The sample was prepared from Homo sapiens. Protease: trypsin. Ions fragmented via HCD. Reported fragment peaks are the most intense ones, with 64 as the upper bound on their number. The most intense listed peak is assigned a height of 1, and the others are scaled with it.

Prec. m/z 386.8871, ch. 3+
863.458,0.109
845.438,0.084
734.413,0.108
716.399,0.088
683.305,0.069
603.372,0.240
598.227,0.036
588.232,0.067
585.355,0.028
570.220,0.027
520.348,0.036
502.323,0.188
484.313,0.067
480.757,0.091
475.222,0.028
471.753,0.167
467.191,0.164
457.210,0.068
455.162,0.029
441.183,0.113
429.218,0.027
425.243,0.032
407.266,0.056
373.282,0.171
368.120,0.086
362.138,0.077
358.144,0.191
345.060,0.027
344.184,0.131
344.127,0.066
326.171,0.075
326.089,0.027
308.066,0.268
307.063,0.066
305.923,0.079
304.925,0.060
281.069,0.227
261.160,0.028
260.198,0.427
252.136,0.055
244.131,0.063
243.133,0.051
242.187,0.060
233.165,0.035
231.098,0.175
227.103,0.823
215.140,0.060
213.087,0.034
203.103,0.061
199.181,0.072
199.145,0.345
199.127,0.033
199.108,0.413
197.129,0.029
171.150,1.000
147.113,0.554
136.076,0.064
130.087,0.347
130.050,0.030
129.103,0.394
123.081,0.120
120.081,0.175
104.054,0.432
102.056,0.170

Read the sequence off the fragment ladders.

Converting the precursor at m/z 386.8871 (3+) to neutral mass gives 1157.639 Da.

Start at 19.018 (water plus a proton) and follow the y series from the C-terminus:
y1 147.113: +128.095 = K
y2 260.198: +113.085 = L/I
y3 373.282: +113.084 = L/I
y4 502.323: +129.041 = E
y5 603.372: +101.049 = T
y6 734.413: +131.041 = M
y7 863.458: +129.045 = E
From the final y ion to the full peptide (MH+): 295.19 = a gap that this step does not resolve

b ladder (N-terminus first), start = proton (1.007):
b2 199.145: +198.138 = a mass that would fit V + V
b4 425.243: +226.098 = a gap that fits E + P (order open)

Given the precursor mass, the b ion at 199.145 and the y ion at 863.458 break bonds that are 97.05 apart: P

From these steps alone: (198.138 Da)PEMTELLK. Read L as L or I.

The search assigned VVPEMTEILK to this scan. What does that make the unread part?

The gap of 198.138 is VV, calculated 198.137.
The peptide's calculated mass is 1157.637 Da.

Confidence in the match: 99%
Fragment matches:
y1: 147.113
y2: 260.198
y3: 373.282
y4: 502.323
y5: 603.372
y6: 734.413
y7: 863.458
y8++: 480.757
b2: 199.145
b4: 425.243
y1-H2O: 129.103
y1-NH3: 130.087
y2-H2O: 242.187
y4-H2O: 484.313
y6-H2O: 716.399
y7-H2O: 845.438
y8-H2O++: 471.753
a2: 171.150
int(VP): 197.129
int(PE-CO): 199.108
int(TE-CO): 203.103
int(TE-H2O): 213.087
int(EI-CO): 215.140
int(PE): 227.103
int(TE): 231.098
int(EI): 243.133
int(VPE): 326.171
int(EMT-H2O): 344.127
int(TEI): 344.184
int(PEM): 358.144
int(EMT): 362.138
int(VPEM): 457.210
int(MTEI): 475.222
int(PEMTE): 588.232
imm(E): 102.056
imm(M): 104.054